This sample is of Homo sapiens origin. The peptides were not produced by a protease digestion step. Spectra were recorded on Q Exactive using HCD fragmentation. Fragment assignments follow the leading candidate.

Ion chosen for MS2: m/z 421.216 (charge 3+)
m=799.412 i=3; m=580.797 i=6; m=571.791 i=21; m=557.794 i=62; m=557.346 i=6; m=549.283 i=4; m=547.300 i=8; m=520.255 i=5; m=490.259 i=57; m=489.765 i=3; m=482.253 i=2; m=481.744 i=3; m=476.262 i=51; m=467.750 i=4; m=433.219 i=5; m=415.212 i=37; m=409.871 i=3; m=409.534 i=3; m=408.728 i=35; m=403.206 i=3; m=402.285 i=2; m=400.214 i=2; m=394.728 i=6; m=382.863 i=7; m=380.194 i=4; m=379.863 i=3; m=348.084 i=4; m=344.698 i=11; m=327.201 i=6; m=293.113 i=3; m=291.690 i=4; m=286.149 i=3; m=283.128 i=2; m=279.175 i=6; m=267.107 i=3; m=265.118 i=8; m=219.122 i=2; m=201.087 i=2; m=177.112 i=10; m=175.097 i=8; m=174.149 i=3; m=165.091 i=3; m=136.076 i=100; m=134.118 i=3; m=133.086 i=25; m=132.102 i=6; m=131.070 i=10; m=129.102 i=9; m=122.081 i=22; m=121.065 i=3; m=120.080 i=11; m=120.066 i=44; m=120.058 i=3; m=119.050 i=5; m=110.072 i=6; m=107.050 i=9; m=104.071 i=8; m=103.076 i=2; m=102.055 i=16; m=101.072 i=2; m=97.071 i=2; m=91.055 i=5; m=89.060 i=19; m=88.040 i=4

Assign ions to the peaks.
120.066: y(1) +T
283.128: y(2) +Y
415.212: y(6)++
286.149: b(2) +RE
433.219: b(3) +F
344.698: b(5)++ +VR
408.728: b(6)++ +Q
490.259: b(7)++ +Y
571.791: b(8)++ +Y
102.055: y(1)-H2O
265.118: y(2)-H2O
799.412: b(6)-NH3
400.214: b(6)-NH3++
481.744: b(7)-NH3++
547.300: internal VRQY
101.072: immonium Q
120.080: immonium F
136.076: immonium Y

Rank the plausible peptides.
REFVRQYYT - 0.99

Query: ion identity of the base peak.
Identity of m/z 136.076: immonium Y - the immonium ion of tyrosine.